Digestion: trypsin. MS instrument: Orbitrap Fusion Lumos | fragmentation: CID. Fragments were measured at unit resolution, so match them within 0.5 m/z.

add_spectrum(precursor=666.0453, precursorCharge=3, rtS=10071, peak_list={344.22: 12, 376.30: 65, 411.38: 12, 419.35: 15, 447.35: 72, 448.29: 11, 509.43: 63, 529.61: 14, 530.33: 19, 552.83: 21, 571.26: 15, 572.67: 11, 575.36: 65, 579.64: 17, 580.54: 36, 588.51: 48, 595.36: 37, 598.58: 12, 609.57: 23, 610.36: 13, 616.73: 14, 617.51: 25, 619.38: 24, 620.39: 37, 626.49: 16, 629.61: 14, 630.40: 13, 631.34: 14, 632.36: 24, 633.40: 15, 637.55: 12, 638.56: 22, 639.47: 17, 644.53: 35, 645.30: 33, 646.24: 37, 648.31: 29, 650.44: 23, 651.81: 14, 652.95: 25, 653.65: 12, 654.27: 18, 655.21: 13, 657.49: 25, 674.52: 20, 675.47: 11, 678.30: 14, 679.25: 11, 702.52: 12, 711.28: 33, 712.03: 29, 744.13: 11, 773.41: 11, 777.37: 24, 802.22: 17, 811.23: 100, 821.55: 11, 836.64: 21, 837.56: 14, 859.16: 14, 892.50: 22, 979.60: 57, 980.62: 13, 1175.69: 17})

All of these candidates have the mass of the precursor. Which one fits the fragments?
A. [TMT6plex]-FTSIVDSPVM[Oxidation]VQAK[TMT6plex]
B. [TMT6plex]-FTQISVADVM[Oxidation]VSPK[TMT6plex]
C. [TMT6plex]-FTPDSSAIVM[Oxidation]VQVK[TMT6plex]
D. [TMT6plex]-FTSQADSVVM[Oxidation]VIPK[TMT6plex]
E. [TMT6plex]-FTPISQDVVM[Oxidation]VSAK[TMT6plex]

Select A ([TMT6plex]-FTSIVDSPVM[Oxidation]VQAK[TMT6plex]). A count of matched b and y ions gives 14 for A, 3 for B, 7 for C, 2 for D and 6 for E.

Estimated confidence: 0.99
What each peak is:
b(13)(2+) 811.23
y(2) 447.35
y(1) 376.30
y(3) 575.36
y(7)(2+) 509.43
b(7) 979.60
b(9)(2+) 588.51
b(11)(2+) 711.28
b(10)-H2O(2+) 652.95
a(4) 650.44
b(6) 892.50
y(8)(2+) 552.83
y(4) 674.52
b(9) 1175.69
b(7) isotope 980.62
y(5)(2+) 411.38
b(11)-H2O(2+) 702.52
y(5) 821.55
y(2) isotope 448.29
y(4) isotope 675.47